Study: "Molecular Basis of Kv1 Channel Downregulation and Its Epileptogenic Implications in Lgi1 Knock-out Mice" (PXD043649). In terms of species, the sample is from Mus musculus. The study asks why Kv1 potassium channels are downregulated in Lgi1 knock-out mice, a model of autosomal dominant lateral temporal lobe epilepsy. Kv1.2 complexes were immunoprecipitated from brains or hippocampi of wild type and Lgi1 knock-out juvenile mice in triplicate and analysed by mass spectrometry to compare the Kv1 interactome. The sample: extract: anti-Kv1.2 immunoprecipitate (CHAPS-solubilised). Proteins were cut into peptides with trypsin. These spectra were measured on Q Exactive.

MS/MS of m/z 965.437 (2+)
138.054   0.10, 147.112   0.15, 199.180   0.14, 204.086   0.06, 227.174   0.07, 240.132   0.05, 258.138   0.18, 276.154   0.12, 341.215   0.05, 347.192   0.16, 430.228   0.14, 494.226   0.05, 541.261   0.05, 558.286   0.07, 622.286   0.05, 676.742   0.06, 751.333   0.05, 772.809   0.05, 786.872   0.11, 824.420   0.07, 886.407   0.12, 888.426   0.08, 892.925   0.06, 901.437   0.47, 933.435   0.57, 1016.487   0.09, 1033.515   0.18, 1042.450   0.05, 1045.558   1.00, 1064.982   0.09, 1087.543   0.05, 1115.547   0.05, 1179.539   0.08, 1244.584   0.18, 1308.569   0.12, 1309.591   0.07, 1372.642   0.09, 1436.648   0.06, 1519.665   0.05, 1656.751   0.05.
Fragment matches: y1 (147.112), y2 (276.154), y3 (347.192), y4 (494.226), y5 (622.286), y6 (751.333), y8 (1042.450), b2 (227.174), b3 (341.215), b7 (888.426), b8 (1016.487), b9 (1179.539), b10 (1308.569), b11 (1436.648), y4-CH4SO (430.228), y5-CH4SO (558.286), b7-CH4SO (824.420), b9-CH4SO (1115.547), b10-CH4SO (1244.584), b11-CH4SO (1372.642), a2 (199.180), p-CH4SO 2+ (933.435)
First choice: ILNEM(ox)RDQYEQM(ox)AEK
Confidence in the match: 99%
Modifications: oxidation on M5 and oxidation on M12 | Calculated monoisotopic mass: 1928.8608 Da | Share of listed intensity explained: 47% | Bonds covered: 10 of 14 | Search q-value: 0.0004 | Order not fixed by the main ion series: E4-D7